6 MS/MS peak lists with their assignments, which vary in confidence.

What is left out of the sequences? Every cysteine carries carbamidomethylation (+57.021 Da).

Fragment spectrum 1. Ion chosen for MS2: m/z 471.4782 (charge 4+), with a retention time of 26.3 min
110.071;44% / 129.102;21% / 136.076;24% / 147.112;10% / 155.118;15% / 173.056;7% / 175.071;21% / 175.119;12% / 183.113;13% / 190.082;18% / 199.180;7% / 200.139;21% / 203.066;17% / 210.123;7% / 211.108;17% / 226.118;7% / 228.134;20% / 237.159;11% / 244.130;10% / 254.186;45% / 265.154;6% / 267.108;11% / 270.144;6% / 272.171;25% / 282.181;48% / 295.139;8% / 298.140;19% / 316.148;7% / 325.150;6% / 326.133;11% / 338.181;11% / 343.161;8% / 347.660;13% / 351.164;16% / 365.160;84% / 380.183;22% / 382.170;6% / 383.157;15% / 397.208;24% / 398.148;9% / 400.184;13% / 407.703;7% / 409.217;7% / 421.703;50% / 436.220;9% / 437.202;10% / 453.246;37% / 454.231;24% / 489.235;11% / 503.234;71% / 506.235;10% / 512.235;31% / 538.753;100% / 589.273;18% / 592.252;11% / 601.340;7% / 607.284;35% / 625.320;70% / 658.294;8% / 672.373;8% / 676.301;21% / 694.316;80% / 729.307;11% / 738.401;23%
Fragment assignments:
y(1) 175.12
y(2) 338.18
y(3) 409.22
y(5) 607.28
y(6) 694.32
y(6)^2 347.66
b(2) 267.11
b(3) 398.15
b(5) 592.25
b(6) 729.31
b(6)^2 365.16
b(7)^2 421.70
b(8)^2 503.23
b(9)^2 538.75
y(5)-H2O 589.27
y(5)-H2O^2 295.14
y(6)-H2O 676.30
immonium H 110.07
immonium Y 136.08
Candidate: HEMPPHIYAISES(-h2o)AYR
Confidence in the match: tentative, 50%
Not ruled out: HEMPPHIYAISE(-h2o)SAYR [tentative, 40%]
Localization is not certain.
Precursor neutral mass: 1881.884 Da

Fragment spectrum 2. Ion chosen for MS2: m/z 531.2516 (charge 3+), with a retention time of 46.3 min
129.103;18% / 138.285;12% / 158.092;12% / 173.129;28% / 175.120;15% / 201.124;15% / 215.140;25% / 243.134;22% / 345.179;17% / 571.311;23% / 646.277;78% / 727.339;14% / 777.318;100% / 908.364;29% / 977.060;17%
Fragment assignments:
y(1) 175.12
y(3)^2 158.09
y(6) 646.28
y(7) 777.32
y(8) 908.36
b(2) 243.13
b(5) 571.31
a(2) 215.14
SI-CO internal 173.13
SI internal 201.12
Candidate: IESIQLMMDSET(-h2o)GR
Confidence in the match: speculative, 30%
Not ruled out: IESIQLMMD(-h2o)SETGR [speculative, 25%]; IESIQLMMDS(-h2o)ETGR [speculative, 20%]; IESIQLMMDSE(-h2o)TGR [speculative, 15%]
Localization is not certain.
Precursor neutral mass: 1590.733 Da

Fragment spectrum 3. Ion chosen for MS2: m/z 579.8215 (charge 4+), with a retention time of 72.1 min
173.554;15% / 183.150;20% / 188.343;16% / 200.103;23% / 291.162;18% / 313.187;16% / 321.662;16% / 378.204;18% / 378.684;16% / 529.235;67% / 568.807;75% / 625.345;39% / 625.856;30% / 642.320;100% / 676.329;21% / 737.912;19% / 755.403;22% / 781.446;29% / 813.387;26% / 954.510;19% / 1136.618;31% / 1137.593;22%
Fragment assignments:
y(3) 291.16
y(7) 676.33
y(8) 813.39
y(11) 1136.62
y(11)^2 568.81
y(12)^2 625.35
y(15)^2 781.45
b(4) 529.24
b(5) 642.32
b(5)^2 321.66
b(6) 755.40
b(6)^2 378.20
b(8) 954.51
AQ internal 200.10
LAQ internal 313.19
Candidate: RDEQILAQLLPLLHGNVN(deam)GSK
Confidence in the match: fair, 80%
Not ruled out: RDEQILAQLLPLLHGN(deam)VNGSK [speculative, 10%]
Localization is not certain.
Precursor neutral mass: 2315.257 Da

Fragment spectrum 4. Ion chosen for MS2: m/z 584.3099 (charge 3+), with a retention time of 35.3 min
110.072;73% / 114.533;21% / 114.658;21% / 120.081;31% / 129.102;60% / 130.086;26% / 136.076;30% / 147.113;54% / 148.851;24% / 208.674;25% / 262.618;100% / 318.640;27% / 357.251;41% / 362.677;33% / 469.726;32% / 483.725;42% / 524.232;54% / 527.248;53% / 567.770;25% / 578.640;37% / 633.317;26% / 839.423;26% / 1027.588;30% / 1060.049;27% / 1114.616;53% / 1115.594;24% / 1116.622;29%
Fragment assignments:
y(1) 147.11
y(3) 357.25
y(10) 1027.59
y(11) 1114.62
b(5) 524.23
b(5)^2 262.62
b(7)^2 362.68
b(10)^2 483.73
b(11)^2 527.25
b(13)^2 633.32
y(1)-H2O 129.10
y(1)-NH3 130.09
b(12)-H2O^2 567.77
p-NH3^3 578.64
immonium H 110.07
Candidate: M(ox)S(-h2o)GLHISGGQSVLEPIK
Confidence in the match: good, 85%
Not ruled out: none
Molecular formula: C76H127N21O24S
Precursor neutral mass: 1749.908 Da

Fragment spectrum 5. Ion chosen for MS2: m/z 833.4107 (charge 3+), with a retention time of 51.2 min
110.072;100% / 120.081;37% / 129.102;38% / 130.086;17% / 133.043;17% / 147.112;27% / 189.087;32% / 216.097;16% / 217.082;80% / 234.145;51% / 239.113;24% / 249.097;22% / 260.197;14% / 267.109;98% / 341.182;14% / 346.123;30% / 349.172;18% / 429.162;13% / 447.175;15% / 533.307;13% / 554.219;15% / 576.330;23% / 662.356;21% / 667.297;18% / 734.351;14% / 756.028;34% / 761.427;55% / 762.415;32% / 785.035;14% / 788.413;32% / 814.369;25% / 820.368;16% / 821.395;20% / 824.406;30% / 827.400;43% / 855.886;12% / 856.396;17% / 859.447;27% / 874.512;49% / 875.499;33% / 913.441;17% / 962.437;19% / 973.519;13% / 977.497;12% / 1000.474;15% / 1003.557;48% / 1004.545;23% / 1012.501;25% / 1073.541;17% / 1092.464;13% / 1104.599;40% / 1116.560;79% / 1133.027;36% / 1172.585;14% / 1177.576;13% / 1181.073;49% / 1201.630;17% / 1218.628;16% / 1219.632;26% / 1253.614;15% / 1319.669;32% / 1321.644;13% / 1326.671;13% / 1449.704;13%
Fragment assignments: none
Candidate: no confident match
Precursor neutral mass: 2497.210 Da

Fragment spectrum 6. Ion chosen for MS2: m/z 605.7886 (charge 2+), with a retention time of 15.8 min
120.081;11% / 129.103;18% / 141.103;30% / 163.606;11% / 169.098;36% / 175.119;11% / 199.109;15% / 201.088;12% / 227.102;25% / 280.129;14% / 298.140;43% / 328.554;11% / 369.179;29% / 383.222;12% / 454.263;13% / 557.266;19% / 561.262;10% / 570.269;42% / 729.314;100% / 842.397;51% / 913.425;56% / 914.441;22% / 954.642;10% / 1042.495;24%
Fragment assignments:
y(1) 175.12
y(5) 557.27
y(7) 729.31
y(8) 842.40
y(9) 913.43
y(10) 1042.50
y(11)^2 570.27
b(2) 169.10
b(3) 298.14
b(4) 369.18
y(11)-H2O^2 561.26
b(3)-H2O 280.13
a(2) 141.10
PE-CO internal 199.11
EA internal 201.09
PE internal 227.10
Candidate: APEALGDED(-h2o)GVR
Confidence in the match: tentative, 45%
Not ruled out: APEALGDE(-h2o)DGVR [speculative, 35%]; APEALGD(-h2o)EDGVR [speculative, 5%]
Localization is not certain.
Precursor neutral mass: 1209.563 Da

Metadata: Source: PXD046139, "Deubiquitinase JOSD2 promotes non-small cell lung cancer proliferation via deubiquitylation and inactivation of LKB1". The sample analysed here came from Homo sapiens. The study asks how the deubiquitinase JOSD2 promotes non-small cell lung cancer growth, and it identifies LKB1 as a substrate whose kinase activity JOSD2 suppresses. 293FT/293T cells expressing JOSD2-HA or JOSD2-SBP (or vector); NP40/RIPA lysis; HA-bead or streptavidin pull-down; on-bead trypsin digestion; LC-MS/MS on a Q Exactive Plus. Sample conditions: material: cell lysate affinity pull-down. The digest was prepared with trypsin. The mass spectrometer used was Q Exactive Plus, with HCD as the fragmentation method.